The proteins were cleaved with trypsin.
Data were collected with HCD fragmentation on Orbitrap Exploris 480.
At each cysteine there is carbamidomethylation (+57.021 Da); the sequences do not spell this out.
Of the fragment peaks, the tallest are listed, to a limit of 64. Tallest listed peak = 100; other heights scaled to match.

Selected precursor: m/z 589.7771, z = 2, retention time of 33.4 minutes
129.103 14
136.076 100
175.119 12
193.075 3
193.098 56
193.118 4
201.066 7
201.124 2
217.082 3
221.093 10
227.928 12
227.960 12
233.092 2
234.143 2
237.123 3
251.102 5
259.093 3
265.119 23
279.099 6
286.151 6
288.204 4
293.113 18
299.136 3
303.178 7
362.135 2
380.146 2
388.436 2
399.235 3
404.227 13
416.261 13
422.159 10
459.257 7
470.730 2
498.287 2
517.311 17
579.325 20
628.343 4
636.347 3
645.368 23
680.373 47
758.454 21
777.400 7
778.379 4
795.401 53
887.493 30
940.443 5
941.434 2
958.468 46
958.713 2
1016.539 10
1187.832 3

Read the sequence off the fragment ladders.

Precursor at m/z 589.7771 and 2+, hence neutral mass 1177.540 Da.

y ions: C-terminus first, starting mass water plus a proton (19.018):
y1 175.119: +156.101 = R
y2 303.178: +128.059 = Q
y3 416.261: +113.083 = L/I
y4 579.325: +163.064 = Y
y5 680.373: +101.048 = T
y6 795.401: +115.028 = D
y7 958.468: +163.067 = Y
Last y ion to MH+: 220.08 = a gap that fits G + Y (order open)

These singly charged ions give only part of the sequence: [220.08]YDTYLQR. Mass does not tell L from I, so L stands for either.

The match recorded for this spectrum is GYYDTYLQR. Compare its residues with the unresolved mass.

Gap 220.08 -> GY (220.085)
The peptide's calculated mass is 1177.540 Da.

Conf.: very high, 99%
Fragment ions: 136.076 Y immonium | 175.119 y1 | 193.098 a2 | 217.082 int DT | 221.093 b2 | 237.123 int TY-CO | 251.102 int YD-CO | 265.119 int TY | 279.099 int YD | 286.151 y2-NH3 | 303.178 y2 | 362.135 int YDT-H2O | 380.146 int YDT | 399.235 y3-NH3 | 416.261 y3 | 470.730 y7-H2O^2 | 579.325 y4 | 680.373 y5 | 778.379 y6-NH3 | 795.401 y6 | 941.434 y7-NH3 | 958.468 y7
Probable second peptide in the scan: YEELQITAGR, charge 2, m/z 590.30; its peaks: 293.113 b2 | 404.227 y4 | 422.159 b3 | 517.311 y5 | 645.368 y6 | 758.454 y7 | 887.493 y8 | 1016.539 y9